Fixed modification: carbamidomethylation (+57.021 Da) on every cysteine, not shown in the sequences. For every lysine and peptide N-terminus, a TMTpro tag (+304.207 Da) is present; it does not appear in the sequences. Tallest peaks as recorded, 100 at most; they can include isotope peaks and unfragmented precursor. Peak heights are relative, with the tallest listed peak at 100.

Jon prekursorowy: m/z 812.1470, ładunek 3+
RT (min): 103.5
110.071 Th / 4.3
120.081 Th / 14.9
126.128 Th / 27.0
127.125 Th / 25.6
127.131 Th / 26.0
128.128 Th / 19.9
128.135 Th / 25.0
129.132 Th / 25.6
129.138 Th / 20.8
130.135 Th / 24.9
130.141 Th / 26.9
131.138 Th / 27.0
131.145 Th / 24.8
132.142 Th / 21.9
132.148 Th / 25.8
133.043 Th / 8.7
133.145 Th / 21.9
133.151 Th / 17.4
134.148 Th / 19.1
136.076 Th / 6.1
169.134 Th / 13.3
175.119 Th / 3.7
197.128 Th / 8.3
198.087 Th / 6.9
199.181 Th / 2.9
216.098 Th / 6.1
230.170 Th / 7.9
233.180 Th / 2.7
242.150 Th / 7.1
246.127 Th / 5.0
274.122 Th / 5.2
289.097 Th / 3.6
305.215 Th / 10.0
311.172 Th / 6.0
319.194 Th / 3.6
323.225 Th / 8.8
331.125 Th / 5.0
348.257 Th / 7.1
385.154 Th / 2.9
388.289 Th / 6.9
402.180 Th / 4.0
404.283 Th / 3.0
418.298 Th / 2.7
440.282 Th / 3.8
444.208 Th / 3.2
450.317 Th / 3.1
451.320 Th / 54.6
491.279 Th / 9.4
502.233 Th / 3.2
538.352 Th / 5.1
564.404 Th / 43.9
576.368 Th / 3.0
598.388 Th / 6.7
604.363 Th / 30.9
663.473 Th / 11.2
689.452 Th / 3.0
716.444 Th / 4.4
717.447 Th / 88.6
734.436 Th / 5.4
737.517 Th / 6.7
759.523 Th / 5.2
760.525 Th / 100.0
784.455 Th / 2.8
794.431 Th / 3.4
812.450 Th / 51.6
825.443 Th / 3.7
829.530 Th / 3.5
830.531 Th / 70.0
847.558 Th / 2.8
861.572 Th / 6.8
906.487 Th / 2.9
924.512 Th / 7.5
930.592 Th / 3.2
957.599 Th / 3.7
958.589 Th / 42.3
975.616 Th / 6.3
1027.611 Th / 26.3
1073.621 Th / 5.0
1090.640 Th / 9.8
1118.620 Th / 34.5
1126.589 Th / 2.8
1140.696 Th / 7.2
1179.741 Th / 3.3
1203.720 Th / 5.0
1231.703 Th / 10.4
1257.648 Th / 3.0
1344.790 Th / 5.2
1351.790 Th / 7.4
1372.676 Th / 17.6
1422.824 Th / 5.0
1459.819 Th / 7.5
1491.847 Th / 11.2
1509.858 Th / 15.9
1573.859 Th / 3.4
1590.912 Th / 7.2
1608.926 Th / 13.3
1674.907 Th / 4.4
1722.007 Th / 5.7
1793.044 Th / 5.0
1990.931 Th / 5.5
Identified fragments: 451.320 [y1+ +K], 564.404 [y2+ +L], 663.473 [y3+ +V], 760.525 [y4+ +P], 861.572 [y5+ +T], 975.616 [y6+ +N], 1090.640 [y7+ +D], 1203.720 [y8+ +L], 491.279 [b2+ +GE], 604.363 [b3+ +I], 717.447 [b4+ +L], 830.531 [b5+ +L], 958.589 [b6+ +Q], 1118.620 [b7+ +C], 1231.703 [b8+ +L], 1344.790 [b9+ +L], 1459.819 [b10+ +D], 1573.859 [b11+ +N], 1674.907 [b12+ +T], 957.599 [y6-H2O+], 1073.621 [y7-NH3+], 576.368 [a3+], 689.452 [a4+], 930.592 [a6+], 169.134 [PV-CO internal], 197.128 [PV internal], 198.087 [NT-H2O internal], 216.098 [NT internal], 242.150 [LQ internal], 246.127 [CL-CO internal], 274.122 [CL internal], 289.097 [QC internal], 331.125 [DNT internal], 402.180 [LQC internal], 444.208 [LDNT internal], 502.233 [CLLD internal], 133.043 [immonium C(cam)], 305.215 [cleaved tag], 126.128 [reporter], 127.125 [reporter], 127.131 [reporter], 128.128 [reporter], 128.135 [reporter], 129.132 [reporter], 129.138 [reporter], 130.135 [reporter], 130.141 [reporter], 131.138 [reporter], 131.145 [reporter], 132.142 [reporter], 132.148 [reporter], 133.145 [reporter], 133.151 [reporter], 134.148 [reporter]
Shortlist:
1) GEILLQCLLDNTPVLK, 0.99
Theoretical neutral mass: 2433.4162 Da | Share of listed intensity explained: 75% | Order not fixed by the main ion series: G1-E2

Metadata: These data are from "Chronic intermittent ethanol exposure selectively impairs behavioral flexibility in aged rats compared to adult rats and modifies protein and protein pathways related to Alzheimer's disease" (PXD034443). The sample was obtained from Rattus norvegicus. The sample: material: hippocampus; time: young adult (8 weeks old at start); tmt mix: ethanol gavage and water gavage rats; fraction: 16. Digestion: trypsin. The peptides were measured on Q Exactive HF.